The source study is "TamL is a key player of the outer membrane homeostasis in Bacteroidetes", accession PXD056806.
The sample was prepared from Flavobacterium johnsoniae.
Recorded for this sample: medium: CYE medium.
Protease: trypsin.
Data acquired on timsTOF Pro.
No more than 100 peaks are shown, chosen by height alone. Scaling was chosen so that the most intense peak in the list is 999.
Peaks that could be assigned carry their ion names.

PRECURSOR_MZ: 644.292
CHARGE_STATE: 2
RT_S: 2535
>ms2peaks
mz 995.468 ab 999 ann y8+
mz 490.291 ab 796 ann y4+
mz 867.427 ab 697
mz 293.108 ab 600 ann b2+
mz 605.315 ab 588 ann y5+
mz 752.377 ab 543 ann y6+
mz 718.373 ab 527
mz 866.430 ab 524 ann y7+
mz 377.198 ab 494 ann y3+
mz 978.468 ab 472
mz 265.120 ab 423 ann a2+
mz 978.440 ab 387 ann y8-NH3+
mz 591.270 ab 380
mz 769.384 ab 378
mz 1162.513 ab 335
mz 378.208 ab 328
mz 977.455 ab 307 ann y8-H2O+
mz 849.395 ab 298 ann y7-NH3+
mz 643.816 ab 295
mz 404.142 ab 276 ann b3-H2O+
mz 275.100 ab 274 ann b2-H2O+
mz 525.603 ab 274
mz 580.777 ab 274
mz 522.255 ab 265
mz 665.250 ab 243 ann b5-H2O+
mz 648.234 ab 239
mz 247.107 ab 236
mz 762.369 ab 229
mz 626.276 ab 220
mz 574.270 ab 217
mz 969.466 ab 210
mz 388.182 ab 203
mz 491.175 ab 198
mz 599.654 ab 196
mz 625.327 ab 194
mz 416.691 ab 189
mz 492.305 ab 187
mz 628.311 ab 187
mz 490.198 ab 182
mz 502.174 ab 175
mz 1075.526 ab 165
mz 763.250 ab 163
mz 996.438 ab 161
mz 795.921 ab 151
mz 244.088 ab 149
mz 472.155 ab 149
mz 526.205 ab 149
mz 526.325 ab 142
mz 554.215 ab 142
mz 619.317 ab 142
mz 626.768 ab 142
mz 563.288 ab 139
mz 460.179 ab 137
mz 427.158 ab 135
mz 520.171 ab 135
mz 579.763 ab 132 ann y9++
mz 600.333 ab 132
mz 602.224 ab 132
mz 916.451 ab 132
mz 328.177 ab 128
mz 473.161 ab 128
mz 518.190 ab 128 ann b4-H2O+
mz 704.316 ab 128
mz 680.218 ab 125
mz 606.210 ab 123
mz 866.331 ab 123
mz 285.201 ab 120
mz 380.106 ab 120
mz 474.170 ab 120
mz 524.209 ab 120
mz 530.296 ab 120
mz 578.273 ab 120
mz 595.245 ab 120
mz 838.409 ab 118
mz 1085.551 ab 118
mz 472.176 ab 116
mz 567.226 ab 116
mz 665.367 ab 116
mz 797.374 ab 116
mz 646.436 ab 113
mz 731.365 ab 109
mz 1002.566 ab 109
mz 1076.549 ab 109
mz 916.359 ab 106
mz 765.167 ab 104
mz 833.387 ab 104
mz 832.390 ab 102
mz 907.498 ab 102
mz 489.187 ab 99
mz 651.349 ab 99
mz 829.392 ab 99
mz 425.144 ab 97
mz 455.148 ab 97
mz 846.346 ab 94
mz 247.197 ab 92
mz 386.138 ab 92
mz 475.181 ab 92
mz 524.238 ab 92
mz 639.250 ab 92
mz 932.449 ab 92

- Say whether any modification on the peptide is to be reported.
  No reportable modification.

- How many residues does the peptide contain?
  A total of 10 residues.

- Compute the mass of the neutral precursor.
  The expression (m/z − 1.00728) × 2 evaluates to 1286.569 Da.

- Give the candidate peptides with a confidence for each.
  1. EYENFDITEK (prob. 99%)

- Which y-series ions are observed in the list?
  y3, y4, y5, y6, y7, y8 and y9.